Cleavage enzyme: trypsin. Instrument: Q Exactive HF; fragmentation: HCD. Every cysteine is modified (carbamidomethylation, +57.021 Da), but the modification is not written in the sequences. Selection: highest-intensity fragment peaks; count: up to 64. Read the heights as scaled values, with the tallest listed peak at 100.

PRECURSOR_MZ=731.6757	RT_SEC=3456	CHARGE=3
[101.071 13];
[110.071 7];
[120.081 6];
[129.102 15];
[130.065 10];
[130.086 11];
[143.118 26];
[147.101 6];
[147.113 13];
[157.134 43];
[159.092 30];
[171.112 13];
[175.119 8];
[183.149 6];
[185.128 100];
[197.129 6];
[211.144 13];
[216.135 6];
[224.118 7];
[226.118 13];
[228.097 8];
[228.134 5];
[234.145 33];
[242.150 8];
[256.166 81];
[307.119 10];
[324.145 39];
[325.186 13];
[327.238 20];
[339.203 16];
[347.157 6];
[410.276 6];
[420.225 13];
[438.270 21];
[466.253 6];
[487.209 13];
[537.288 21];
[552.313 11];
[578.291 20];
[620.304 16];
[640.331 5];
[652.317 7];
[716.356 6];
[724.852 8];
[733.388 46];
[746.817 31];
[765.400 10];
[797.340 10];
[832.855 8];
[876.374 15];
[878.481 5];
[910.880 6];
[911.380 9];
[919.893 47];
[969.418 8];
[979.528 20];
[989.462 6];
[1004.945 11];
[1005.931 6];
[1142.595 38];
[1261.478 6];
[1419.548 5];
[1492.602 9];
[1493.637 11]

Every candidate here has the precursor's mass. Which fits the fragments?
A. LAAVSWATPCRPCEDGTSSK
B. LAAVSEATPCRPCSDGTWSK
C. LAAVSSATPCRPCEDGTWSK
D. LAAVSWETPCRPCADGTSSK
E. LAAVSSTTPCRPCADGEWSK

Choose C, LAAVSSATPCRPCEDGTWSK. Matched b and y ion counts: 8 for A, 10 for B, 13 for C, 8 for D and 10 for E.

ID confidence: 99%
Fragment ions: 129.10: y1-H2O | 130.09: y1-NH3 | 143.12: AV-CO internal | 147.11: y1 | 157.13: a2 | 159.09: imm. W | 171.11: AV internal | 185.13: b2 | 216.14: y2-H2O | 234.15: y2 | 242.15: AAV internal | 256.17: b3 | 347.16: SSAT internal | 420.23: y3 | 578.29: y5 | 746.82: y12^2 | 797.34: y13^2 | 832.86: y14^2 | 876.37: y15^2 | 910.88: y16-H2O^2 | 911.38: y16-NH3^2 | 919.89: y16^2 | 969.42: y17^2 | 1004.95: y18^2